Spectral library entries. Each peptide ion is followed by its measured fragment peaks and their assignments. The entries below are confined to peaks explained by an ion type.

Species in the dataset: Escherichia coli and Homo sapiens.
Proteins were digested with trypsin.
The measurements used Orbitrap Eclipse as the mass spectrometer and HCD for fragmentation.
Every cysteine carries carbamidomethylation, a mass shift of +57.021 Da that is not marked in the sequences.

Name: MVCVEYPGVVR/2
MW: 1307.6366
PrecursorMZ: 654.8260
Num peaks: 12
133.043 271 C(cam) immonium
136.076 338 Y immonium
175.119 261 y1
203.121 599 a2
231.116 235 b2
389.149 196 CVE internal
391.147 369 b3
527.330 636 y5
690.393 530 y6
819.435 999 y7
918.502 555 y8
1078.533 802 y9
Probability correct: 99%

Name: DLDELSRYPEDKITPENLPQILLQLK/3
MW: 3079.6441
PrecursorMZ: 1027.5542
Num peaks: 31
129.102 308 y1-H2O
147.112 195 y1
201.123 381 a2
226.118 275 PQ internal
227.102 154 PE internal
245.076 176 DE internal
260.197 181 y2
339.203 231 LPQ internal
341.146 268 PEN internal
344.145 186 b3
388.256 150 y3
452.288 221 LPQI internal
454.230 188 PENL internal
473.188 188 b4
501.340 194 y4
614.424 176 y5
703.425 158 y12++
778.883 312 b13-H2O++
787.890 262 b13++
829.406 492 b7
838.413 284 b14++
952.619 999 y8
992.469 436 b8
1065.023 186 b18++
1179.745 171 y10
1218.565 223 b10
1333.591 553 b11
1405.839 805 y12
1461.685 177 b12
1506.888 297 y13
1657.806 152 b14-H2O
Probability correct: 99%